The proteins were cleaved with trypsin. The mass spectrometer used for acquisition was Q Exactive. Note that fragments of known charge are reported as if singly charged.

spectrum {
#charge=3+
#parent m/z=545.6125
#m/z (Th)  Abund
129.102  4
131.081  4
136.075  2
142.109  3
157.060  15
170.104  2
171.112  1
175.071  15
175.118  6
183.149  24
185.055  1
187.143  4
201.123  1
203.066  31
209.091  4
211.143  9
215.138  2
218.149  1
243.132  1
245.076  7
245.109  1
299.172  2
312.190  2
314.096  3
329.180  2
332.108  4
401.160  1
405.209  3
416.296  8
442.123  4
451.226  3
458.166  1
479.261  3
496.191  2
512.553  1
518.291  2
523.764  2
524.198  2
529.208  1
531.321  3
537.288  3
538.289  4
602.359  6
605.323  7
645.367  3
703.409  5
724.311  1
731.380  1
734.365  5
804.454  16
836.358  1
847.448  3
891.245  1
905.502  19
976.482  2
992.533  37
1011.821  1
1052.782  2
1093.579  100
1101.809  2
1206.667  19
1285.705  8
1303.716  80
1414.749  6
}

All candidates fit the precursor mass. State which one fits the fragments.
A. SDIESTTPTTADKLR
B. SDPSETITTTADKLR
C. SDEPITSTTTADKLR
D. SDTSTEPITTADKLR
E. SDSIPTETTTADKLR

C fits best.

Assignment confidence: 99%
Matched peaks: 175.071: a2; 175.118: y1; 183.149: int PI-28; 185.055: b2-18; 187.143: int IT-28; 203.066: b2; 211.143: int PI; 215.138: int IT; 245.076: int DE; 312.190: int PIT; 314.096: b3-18; 332.108: b3; 416.296: y3; 531.321: y4; 538.289: y10-18^2; 602.359: y5; 703.409: y6; 804.454: y7; 905.502: y8; 992.533: y9; 1093.579: y10; 1206.667: y11; 1285.705: y12-18; 1303.716: y12; 1414.749: y13-18